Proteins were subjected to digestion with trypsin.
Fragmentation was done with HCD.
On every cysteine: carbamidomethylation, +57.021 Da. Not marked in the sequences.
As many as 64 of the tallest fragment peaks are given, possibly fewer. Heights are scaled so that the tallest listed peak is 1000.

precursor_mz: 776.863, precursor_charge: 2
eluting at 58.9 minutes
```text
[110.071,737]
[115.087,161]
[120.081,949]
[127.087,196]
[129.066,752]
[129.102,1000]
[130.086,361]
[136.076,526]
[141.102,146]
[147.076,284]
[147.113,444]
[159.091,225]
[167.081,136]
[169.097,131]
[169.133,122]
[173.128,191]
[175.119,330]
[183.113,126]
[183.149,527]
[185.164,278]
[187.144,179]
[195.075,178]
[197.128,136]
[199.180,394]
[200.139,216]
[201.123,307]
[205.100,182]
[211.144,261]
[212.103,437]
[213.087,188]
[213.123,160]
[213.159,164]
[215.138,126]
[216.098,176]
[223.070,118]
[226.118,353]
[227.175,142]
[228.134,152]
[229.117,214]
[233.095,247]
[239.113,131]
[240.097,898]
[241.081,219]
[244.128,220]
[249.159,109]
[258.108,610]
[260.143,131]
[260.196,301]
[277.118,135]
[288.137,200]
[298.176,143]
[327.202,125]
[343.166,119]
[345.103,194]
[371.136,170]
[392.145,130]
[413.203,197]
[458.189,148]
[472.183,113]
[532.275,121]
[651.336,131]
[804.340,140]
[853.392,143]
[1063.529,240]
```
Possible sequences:
  EQMTPLSDFEDKI (confidence 45%)
  EQMTPLSDFEDKL (confidence 45%)
The I/L forms fit the peaks equally well.
Measured neutral mass: 1551.711 Da
Annotation (top candidate): F immonium (120.081), b2-H2O (240.097), b2-NH3 (241.081), b2 (258.108), y2 (260.196), internal PLS (298.176), b3-H2O (371.136), internal DFE (392.145), internal PLSD (413.203), b4-H2O (472.183), y5 (651.336), y7 (853.392), y9 (1063.529)